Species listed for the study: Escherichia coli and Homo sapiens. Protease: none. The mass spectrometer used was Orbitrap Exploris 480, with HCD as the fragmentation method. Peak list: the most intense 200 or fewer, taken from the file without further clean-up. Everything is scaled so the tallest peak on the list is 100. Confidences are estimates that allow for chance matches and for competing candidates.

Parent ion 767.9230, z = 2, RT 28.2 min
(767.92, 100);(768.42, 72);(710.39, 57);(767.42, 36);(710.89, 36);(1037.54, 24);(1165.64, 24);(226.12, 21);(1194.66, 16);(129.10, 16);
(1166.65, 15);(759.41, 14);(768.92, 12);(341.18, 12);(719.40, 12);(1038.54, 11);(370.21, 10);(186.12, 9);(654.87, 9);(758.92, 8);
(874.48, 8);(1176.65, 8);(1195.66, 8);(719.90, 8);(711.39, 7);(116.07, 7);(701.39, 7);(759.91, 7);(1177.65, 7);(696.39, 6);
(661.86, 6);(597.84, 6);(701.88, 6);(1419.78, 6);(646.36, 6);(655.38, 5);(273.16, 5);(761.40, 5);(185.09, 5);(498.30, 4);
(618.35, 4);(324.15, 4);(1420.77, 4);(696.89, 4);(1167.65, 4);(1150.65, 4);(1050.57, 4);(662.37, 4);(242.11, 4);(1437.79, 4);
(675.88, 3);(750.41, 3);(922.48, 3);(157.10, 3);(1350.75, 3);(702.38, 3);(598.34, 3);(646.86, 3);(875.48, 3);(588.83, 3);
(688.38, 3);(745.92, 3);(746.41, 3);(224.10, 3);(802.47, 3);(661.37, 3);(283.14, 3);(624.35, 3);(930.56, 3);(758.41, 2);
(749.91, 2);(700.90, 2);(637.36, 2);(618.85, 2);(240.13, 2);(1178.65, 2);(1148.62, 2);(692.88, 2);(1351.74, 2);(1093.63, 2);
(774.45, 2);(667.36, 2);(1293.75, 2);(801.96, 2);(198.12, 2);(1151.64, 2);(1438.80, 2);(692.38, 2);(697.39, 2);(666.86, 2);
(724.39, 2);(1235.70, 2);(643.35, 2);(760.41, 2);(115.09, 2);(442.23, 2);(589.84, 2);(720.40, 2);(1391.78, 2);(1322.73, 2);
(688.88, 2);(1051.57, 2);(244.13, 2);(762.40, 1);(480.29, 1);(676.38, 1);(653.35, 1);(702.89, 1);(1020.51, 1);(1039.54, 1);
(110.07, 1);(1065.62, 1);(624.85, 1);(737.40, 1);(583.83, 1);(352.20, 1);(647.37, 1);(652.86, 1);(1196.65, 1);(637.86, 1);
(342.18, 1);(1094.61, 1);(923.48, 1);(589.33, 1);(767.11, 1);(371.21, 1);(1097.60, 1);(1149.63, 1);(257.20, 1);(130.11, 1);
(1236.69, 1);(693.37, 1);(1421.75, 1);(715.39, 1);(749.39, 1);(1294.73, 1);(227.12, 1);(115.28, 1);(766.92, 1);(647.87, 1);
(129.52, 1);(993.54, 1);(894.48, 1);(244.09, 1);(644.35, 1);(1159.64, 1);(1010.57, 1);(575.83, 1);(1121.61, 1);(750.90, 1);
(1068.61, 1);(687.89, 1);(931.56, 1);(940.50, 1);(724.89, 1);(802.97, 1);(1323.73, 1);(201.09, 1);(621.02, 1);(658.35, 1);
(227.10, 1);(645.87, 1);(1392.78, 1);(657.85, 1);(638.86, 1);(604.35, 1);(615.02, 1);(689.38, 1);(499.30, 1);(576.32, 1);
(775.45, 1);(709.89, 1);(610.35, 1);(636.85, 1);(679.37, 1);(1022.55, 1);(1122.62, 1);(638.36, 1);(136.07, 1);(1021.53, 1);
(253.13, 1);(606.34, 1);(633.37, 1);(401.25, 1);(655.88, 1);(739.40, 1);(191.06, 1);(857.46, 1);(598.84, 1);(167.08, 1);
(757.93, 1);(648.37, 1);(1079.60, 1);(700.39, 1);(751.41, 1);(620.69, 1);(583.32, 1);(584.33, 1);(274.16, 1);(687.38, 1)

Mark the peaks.
- 767.92: precursor 2+
- 768.42: precursor 2+ isotope
- 710.39: b12 2+
- 710.89: b12 2+ isotope
- 1037.54: y8
- 1165.64: y9
- 226.12: y2-H2O
- 1194.66: b10
- 1166.65: y9 isotope
- 759.41: precursor-NH3 2+
- 768.92: precursor 2+ 2nd isotope
- 341.18: y3
- 719.40: y12 2+
- 1038.54: y8 isotope
- 370.21: b4
- 186.12: internal GK
- 758.92: precursor-H2O 2+
- 874.48: y7
- 1176.65: b10-H2O
- 1195.66: b10 isotope
- 719.90: y12 2+ isotope
- 711.39: b12 2+ 2nd isotope
- 116.07: y1
- 701.39: b12-H2O 2+
- 759.91: precursor-NH3 2+ isotope
- 1177.65: b10-H2O isotope
- 597.84: b10 2+
- 701.88: b12-H2O 2+ isotope
- 1419.78: b12
- 646.36: b11 2+
- 273.16: internal SGK
- 761.40: y6
- 185.09: b2
- 498.30: b5
- 324.15: y3-NH3
- 1420.77: b12 isotope
- 1167.65: y9 2nd isotope
- 242.11: b3
- 1437.79: y12
- 675.88: y11 2+
- 157.10: a2
- 1350.75: y11
- 702.38: b12-H2O 2+ 2nd isotope
- 598.34: b10 2+ isotope
- 646.86: b11 2+ isotope
- 875.48: y7 isotope
- 588.83: b10-H2O 2+
- 224.10: b3-H2O
- 661.37: b6
- 930.56: b8
- 637.36: b11-H2O 2+
- 1178.65: b10-H2O 2nd isotope
- 1351.74: y11 isotope
- 1093.63: b9
- 774.45: b7
- 667.36: y11-NH3 2+
- 1438.80: y12 isotope
- 643.35: b6-H2O
- 760.41: precursor-NH3 2+ 2nd isotope
- 442.23: y4
- 589.84: b10-H2O 2+ 2nd isotope
- 720.40: y12 2+ 2nd isotope
- 1391.78: a12
- 244.13: y2
- 762.40: y6 isotope
- 480.29: b5-H2O
- 676.38: y11 2+ isotope
- 702.89: b12-H2O 2+ 3rd isotope
- 1020.51: y8-NH3
- 1039.54: y8 2nd isotope
- 1065.62: a9
- 352.20: b4-H2O
- 647.37: b11 2+ 2nd isotope
- 637.86: b11-H2O 2+ isotope
- 342.18: y3 isotope
- 589.33: b10-H2O 2+ isotope
- 371.21: b4 isotope
- 257.20: internal KK
- 227.12: y2-H2O isotope
- 647.87: b11 2+ 3rd isotope
- 644.35: b6-H2O isotope
- 931.56: b8 isotope
- 227.10: y2-NH3
- 1392.78: a12 isotope
- 638.86: b11-H2O 2+ 3rd isotope
- 499.30: b5 isotope
- 638.36: b11-H2O 2+ 2nd isotope
- 136.07: Imm-Y
- 633.37: a6
- 401.25: internal SGKK
- 857.46: y7-NH3
- 598.84: b10 2+ 2nd isotope
- 167.08: b2-H2O
- 583.32: y9 2+
- 274.16: internal SGK isotope

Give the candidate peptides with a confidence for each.
PSGKKYLRYTPQP (0.99)

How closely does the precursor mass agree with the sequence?
m/z calculated: 767.9225. Resulting error: +0.7 ppm.

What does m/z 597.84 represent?
Peak at m/z 597.84, assigned b10 2+: the first 10 residues (PSGKKYLRYT), charge 2+.

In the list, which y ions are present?
y1, y2, y3, y4, y6, y7, y8, y9, y11 and y12.